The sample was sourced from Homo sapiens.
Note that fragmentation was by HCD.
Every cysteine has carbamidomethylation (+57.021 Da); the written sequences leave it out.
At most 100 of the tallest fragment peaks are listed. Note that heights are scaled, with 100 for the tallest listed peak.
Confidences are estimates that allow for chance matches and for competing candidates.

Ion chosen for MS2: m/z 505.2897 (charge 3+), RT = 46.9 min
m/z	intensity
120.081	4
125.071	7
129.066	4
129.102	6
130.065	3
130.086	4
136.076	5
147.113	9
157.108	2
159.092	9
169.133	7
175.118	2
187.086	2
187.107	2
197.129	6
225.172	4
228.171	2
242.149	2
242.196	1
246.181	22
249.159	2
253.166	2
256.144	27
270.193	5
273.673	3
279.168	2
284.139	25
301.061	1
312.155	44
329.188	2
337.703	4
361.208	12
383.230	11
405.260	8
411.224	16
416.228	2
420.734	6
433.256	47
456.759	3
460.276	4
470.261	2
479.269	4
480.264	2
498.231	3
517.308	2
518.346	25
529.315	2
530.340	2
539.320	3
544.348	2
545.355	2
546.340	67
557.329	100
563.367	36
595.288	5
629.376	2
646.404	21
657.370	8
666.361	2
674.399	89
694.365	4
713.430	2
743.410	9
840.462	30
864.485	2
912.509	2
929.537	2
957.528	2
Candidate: RLYLQPWPVDVK - 99%
Mods: none
Molecular formula: C73H112N18O17
Error: +1.3 ppm
Matched intensity: 86%
Source protein: Ankyrin repeat and SOCS box protein 6 (ASB6, Q9NWX5)
Residues the ladder does not order: R1-L2
Ions assigned: 557.329 (y5+) | 674.399 (b5+) | 546.340 (b4+) | 433.256 (b3+) | 312.155 (int PVD) | 840.462 (y7+) | 256.144 (int PW-CO) | 284.139 (int PW) | 518.346 (a4+) | 246.181 (y2+) | 646.404 (a5+) | 411.224 (int PVDV) | 361.208 (y3+) | 159.092 (W immonium) | 743.410 (y6+) | 147.113 (y1+) | 405.260 (a3+) | 657.370 (b5-NH3+) | 169.133 (int PV-CO) | 129.102 (y1-H2O+) | 420.734 (y7++) | 197.129 (int PV) | 595.288 (int PWPVD) | 270.193 (b2+) | 136.076 (Y immonium) | 460.276 (y4+) | 130.086 (y1-NH3+) | 479.269 (b7++) | 337.703 (b5++) | 539.320 (y5-H2O+) | 273.673 (b4++) | 253.166 (b2-NH3+) | 279.168 (y5++) | 957.528 (b7+) | 929.537 (a7+) | 329.188 (b5-NH3++) | 416.228 (b3-NH3+) | 242.149 (int LQ) | 470.261 (b7-H2O++) | 228.171 (y2-H2O+) | 480.264 (int PWPV) | 529.315 (b4-NH3+) | 242.196 (a2+)